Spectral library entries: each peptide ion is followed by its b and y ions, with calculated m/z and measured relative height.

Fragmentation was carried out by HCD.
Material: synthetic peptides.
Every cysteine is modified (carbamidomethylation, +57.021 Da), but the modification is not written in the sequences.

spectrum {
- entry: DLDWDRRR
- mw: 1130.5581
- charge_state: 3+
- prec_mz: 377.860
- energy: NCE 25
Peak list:
166.114 ... 1 (y2^2)
175.119 ... 15 (y1)
229.118 ... 15 (b2)
244.164 ... 51 (y3^2)
301.678 ... 4 (y4^2)
331.220 ... 1 (y2)
344.145 ... 6 (b3)
394.717 ... 30 (y5^2)
452.231 ... 100 (y6^2)
479.230 ... 2 (b7^2)
487.321 ... 1 (y3)
508.773 ... 7 (y7^2)
530.225 ... 1 (b4)
645.251 ... 1 (b5)
}

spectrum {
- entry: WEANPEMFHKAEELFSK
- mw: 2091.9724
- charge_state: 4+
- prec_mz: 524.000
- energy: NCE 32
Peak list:
147.113 ... 60 (y1)
234.145 ... 35 (y2)
316.129 ... 30 (b2)
381.213 ... 19 (y3)
387.166 ... 10 (b3)
412.552 ... 7 (y10^3)
476.261 ... 12 (y8^2)
494.297 ... 15 (y4)
501.209 ... 28 (b4)
531.597 ... 82 (y13^3)
544.790 ... 59 (y9^2)
598.262 ... 8 (b5)
618.325 ... 52 (y10^2)
683.845 ... 100 (y11^2)
748.366 ... 21 (y12^2)
752.383 ... 19 (y6)
796.893 ... 85 (y13^2)
823.420 ... 34 (y7)
853.914 ... 13 (y14^2)
951.515 ... 28 (y8)
1088.573 ... 6 (y9)
}

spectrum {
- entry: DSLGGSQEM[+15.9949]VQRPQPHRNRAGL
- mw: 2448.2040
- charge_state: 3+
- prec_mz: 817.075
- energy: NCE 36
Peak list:
132.102 ... 5 (y1)
203.066 ... 100 (b2)
316.150 ... 21 (b3)
373.172 ... 23 (b4)
416.262 ... 12 (y4)
430.193 ... 12 (b5)
460.762 ... 17 (y8^2)
517.225 ... 9 (b6)
530.305 ... 21 (y5)
573.318 ... 77 (y10^2)
651.369 ... 18 (y11^2)
715.398 ... 22 (y12^2)
764.932 ... 30 (y13^2)
1010.516 ... 16 (y17^2)
1067.538 ... 29 (y19^2)
}

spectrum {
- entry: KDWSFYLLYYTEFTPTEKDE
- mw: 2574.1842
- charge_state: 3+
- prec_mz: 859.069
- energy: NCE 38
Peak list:
148.060 ... 26 (y1)
244.129 ... 12 (b2)
311.140 ... 20 (y5^2)
359.666 ... 26 (y6^2)
391.182 ... 52 (y3)
517.241 ... 12 (b4)
520.225 ... 23 (y4)
621.273 ... 20 (y5)
664.309 ... 14 (b5)
718.325 ... 100 (y6)
819.373 ... 31 (y7)
827.372 ... 12 (b6)
940.456 ... 30 (b7)
966.441 ... 16 (y8)
1053.540 ... 31 (b8)
1196.532 ... 12 (y10)
}

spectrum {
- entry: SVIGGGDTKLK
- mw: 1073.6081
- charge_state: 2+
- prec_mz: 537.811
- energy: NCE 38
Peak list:
147.113 ... 7 (y1)
187.108 ... 63 (b2)
260.197 ... 9 (y2)
300.192 ... 3 (b3)
302.687 ... 1 (y5^2)
331.198 ... 1 (y6^2)
357.213 ... 1 (b4)
359.708 ... 5 (y7^2)
388.219 ... 10 (y8^2)
388.292 ... 11 (y3)
444.761 ... 7 (y9^2)
471.256 ... 1 (b6)
489.340 ... 25 (y4)
604.366 ... 3 (y5)
661.388 ... 6 (y6)
718.409 ... 21 (y7)
775.431 ... 100 (y8)
815.426 ... 1 (b9)
888.515 ... 33 (y9)
928.510 ... 1 (b10)
}

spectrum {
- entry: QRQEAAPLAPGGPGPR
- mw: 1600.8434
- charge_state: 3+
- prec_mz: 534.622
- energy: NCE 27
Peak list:
175.119 ... 3 (y1)
307.156 ... 4 (b5^2)
319.174 ... 78 (y7^2)
342.675 ... 7 (b6^2)
354.693 ... 8 (y8^2)
391.201 ... 41 (b7^2)
426.246 ... 3 (y4)
447.743 ... 23 (b8^2)
459.761 ... 19 (y10^2)
483.262 ... 25 (b9^2)
483.267 ... 25 (y5)
531.788 ... 3 (b10^2)
540.289 ... 12 (y6)
542.268 ... 3 (b4)
613.305 ... 6 (b5)
637.336 ... 100 (b13^2)
637.342 ... 100 (y7)
684.342 ... 48 (b6)
708.379 ... 21 (y8)
821.463 ... 5 (y9)
894.479 ... 14 (b8)
918.516 ... 9 (y10)
965.516 ... 35 (b9)
}

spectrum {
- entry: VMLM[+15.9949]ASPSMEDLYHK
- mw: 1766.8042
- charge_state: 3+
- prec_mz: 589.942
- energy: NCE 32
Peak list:
147.113 ... 49 (y1)
231.116 ... 64 (b2)
284.172 ... 43 (y2)
344.200 ... 16 (b3)
447.235 ... 24 (y3)
468.218 ... 8 (y7^2)
491.236 ... 9 (b4)
560.261 ... 59 (y9^2)
562.273 ... 9 (b5)
603.777 ... 18 (y10^2)
639.295 ... 14 (y11^2)
649.305 ... 12 (b6)
675.346 ... 42 (y5)
712.813 ... 24 (y12^2)
746.358 ... 4 (b7)
769.355 ... 19 (y13^2)
804.389 ... 47 (y6)
833.390 ... 6 (b8)
935.429 ... 24 (y7)
1022.461 ... 29 (y8)
1119.514 ... 100 (y9)
1206.546 ... 25 (y10)
1277.583 ... 28 (y11)
}

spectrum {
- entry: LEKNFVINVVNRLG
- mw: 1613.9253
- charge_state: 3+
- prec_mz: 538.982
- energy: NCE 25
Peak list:
189.123 ... 3 (y2)
243.134 ... 8 (b2)
279.672 ... 5 (y5^2)
329.206 ... 3 (y6^2)
345.224 ... 3 (y3)
366.208 ... 14 (b6^2)
386.227 ... 9 (y7^2)
422.750 ... 8 (b7^2)
442.769 ... 10 (y8^2)
459.267 ... 47 (y4)
479.771 ... 26 (b8^2)
529.306 ... 17 (b9^2)
558.336 ... 100 (y5)
578.840 ... 2 (b10^2)
632.340 ... 10 (b5)
657.404 ... 28 (y6)
686.907 ... 15 (y12^2)
713.912 ... 2 (b12^2)
731.409 ... 44 (b6)
751.428 ... 7 (y13^2)
771.447 ... 55 (y7)
844.493 ... 13 (b7)
884.531 ... 12 (y8)
958.536 ... 15 (b8)
1057.604 ... 3 (b9)
}

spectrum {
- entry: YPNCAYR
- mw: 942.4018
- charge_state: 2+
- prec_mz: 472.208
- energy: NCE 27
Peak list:
175.119 ... 5 (y1)
261.123 ... 6 (b2)
338.182 ... 4 (y2)
342.150 ... 1 (y5^2)
390.677 ... 100 (y6^2)
409.219 ... 5 (y3)
569.250 ... 10 (y4)
683.293 ... 30 (y5)
780.346 ... 28 (y6)
}

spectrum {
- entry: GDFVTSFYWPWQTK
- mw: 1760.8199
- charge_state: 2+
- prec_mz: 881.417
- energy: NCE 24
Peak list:
147.113 ... 3 (y1)
248.160 ... 14 (y2)
320.124 ... 50 (b3)
376.219 ... 7 (y3)
419.193 ... 14 (b4)
520.240 ... 12 (b5)
562.298 ... 5 (y4)
607.272 ... 5 (b6)
659.351 ... 100 (y5)
672.325 ... 3 (y10^2)
754.341 ... 8 (b7)
845.430 ... 48 (y6)
917.404 ... 10 (b8)
1008.494 ... 52 (y7)
1103.483 ... 13 (b9)
1155.562 ... 32 (y8)
1200.536 ... 2 (b10)
1242.594 ... 44 (y9)
1343.642 ... 71 (y10)
1386.615 ... 2 (b11)
1442.710 ... 6 (y11)
1514.674 ... 2 (b12)
}

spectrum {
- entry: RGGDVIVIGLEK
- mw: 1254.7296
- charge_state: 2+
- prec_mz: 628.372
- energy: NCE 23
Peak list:
147.113 ... 73 (y1)
276.155 ... 77 (y2)
349.203 ... 16 (b7^2)
386.178 ... 78 (b4)
389.239 ... 19 (y3)
405.745 ... 6 (b8^2)
434.256 ... 61 (b9^2)
446.261 ... 81 (y4)
485.247 ... 7 (b5)
490.798 ... 12 (b10^2)
555.319 ... 7 (b11^2)
559.345 ... 56 (y5)
598.331 ... 31 (b6)
658.413 ... 24 (y6)
697.399 ... 80 (b7)
810.483 ... 78 (b8)
867.505 ... 83 (b9)
870.566 ... 52 (y8)
980.589 ... 88 (b10)
1109.631 ... 100 (b11)
}

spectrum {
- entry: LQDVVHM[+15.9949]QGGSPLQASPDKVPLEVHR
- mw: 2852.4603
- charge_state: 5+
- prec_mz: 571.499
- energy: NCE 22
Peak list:
175.119 ... 2 (y1)
206.127 ... 2 (y3^2)
242.150 ... 24 (b2)
270.648 ... 2 (y4^2)
312.178 ... 3 (y2)
357.177 ... 3 (b3)
375.716 ... 14 (y6^2)
397.228 ... 13 (y10^3)
411.246 ... 5 (y3)
425.251 ... 1 (y7^2)
426.238 ... 12 (y11^3)
449.917 ... 6 (y12^3)
456.245 ... 2 (b4)
484.237 ... 1 (b8^2)
489.298 ... 2 (y8^2)
492.604 ... 14 (y13^3)
512.748 ... 2 (b9^2)
530.298 ... 1 (y14^3)
540.289 ... 10 (y4)
546.812 ... 2 (y9^2)
562.649 ... 9 (y15^3)
584.774 ... 49 (b11^2)
591.660 ... 1 (y16^3)
595.338 ... 100 (y10^2)
610.667 ... 1 (y17^3)
629.674 ... 1 (y18^3)
633.301 ... 13 (b12^2)
638.854 ... 53 (y11^2)
653.373 ... 3 (y5)
668.998 ... 1 (b19^3)
674.373 ... 89 (y12^2)
689.843 ... 31 (b13^2)
692.373 ... 1 (b6)
702.021 ... 11 (b20^3)
721.372 ... 1 (y20^3)
734.372 ... 1 (b21^3)
738.402 ... 32 (y13^2)
750.426 ... 15 (y6)
753.872 ... 9 (b14^2)
767.059 ... 1 (y21^3)
789.391 ... 4 (b15^2)
794.944 ... 2 (y14^2)
800.081 ... 2 (y22^3)
832.907 ... 2 (b16^2)
843.470 ... 2 (y15^2)
849.494 ... 1 (y7)
1002.994 ... 1 (b19^2)
1168.542 ... 3 (b11)
}

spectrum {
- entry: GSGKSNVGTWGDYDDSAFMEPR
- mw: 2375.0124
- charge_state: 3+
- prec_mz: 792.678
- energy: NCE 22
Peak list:
175.119 ... 14 (y1)
272.172 ... 56 (y2)
401.214 ... 32 (y3)
531.252 ... 13 (b6)
532.255 ... 51 (y4)
573.762 ... 12 (b12^2)
630.321 ... 44 (b7)
655.294 ... 14 (b13^2)
679.323 ... 100 (y5)
687.342 ... 11 (b8)
712.807 ... 19 (b14^2)
750.360 ... 47 (y6)
788.390 ... 60 (b9)
794.822 ... 33 (y13^2)
837.392 ... 50 (y7)
845.346 ... 9 (y14^2)
849.356 ... 18 (b17^2)
952.419 ... 50 (y8)
974.469 ... 24 (b10)
980.413 ... 11 (y17^2)
1031.490 ... 18 (b11)
1052.931 ... 10 (b20^2)
1067.446 ... 83 (y9)
1146.517 ... 18 (b12)
1230.510 ... 26 (y10)
1345.536 ... 21 (y11)
}

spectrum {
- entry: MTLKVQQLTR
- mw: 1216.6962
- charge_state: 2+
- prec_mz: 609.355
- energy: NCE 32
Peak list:
175.119 ... 19 (y1)
233.095 ... 23 (b2)
276.167 ... 8 (y2)
346.180 ... 3 (b3)
389.251 ... 6 (y3)
436.769 ... 40 (y7^2)
474.274 ... 5 (b4)
493.311 ... 34 (y8^2)
517.309 ... 16 (y4)
543.835 ... 22 (y9^2)
573.343 ... 15 (b5)
645.368 ... 65 (y5)
701.401 ... 2 (b6)
744.436 ... 100 (y6)
829.460 ... 1 (b7)
872.531 ... 49 (y7)
942.544 ... 2 (b8)
985.615 ... 25 (y8)
1086.663 ... 9 (y9)
}